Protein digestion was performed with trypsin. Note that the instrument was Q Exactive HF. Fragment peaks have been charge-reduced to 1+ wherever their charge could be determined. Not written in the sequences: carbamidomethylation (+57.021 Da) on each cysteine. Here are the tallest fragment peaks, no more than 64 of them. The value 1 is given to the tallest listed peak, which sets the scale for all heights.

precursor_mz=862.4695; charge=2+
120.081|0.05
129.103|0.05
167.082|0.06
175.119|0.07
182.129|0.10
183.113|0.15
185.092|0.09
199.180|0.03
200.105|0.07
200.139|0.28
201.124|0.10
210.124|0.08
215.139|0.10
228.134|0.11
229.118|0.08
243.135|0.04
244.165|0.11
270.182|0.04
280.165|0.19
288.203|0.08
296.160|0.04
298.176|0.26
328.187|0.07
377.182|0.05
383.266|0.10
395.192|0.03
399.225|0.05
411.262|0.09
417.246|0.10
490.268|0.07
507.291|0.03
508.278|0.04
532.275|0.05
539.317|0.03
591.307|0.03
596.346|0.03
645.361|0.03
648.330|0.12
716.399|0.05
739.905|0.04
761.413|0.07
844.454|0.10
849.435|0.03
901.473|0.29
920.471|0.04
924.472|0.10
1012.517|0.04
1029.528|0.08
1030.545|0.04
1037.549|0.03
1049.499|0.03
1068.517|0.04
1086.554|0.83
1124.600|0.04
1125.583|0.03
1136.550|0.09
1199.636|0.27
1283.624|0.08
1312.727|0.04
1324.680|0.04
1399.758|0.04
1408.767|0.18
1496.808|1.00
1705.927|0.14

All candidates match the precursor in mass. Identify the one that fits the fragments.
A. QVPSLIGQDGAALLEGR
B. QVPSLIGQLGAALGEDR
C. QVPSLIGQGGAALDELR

Selected: C, QVPSLIGQGGAALDELR.

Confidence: near certain, 99%
Labelled peaks:
167.082 → PS-H2O internal
175.119 → y1
183.113 → SL-H2O internal
185.092 → PS internal
200.105 → GAA internal
200.139 → a2
201.124 → SL internal
210.124 → b2-H2O
215.139 → EL-CO internal
228.134 → b2
229.118 → LD internal
243.135 → EL internal
280.165 → PSL-H2O internal
288.203 → y2
298.176 → PSL internal
395.192 → b4-NH3
411.262 → PSLI internal
417.246 → y3
507.291 → b5-H2O
508.278 → b5-NH3
532.275 → y4
645.361 → y5
716.399 → y6
739.905 → y15-H2O(2+)
844.454 → y8
901.473 → y9
1012.517 → y10-NH3
1029.528 → y10
1086.554 → y11
1199.636 → y12
1312.727 → y13
1399.758 → y14
1496.808 → y15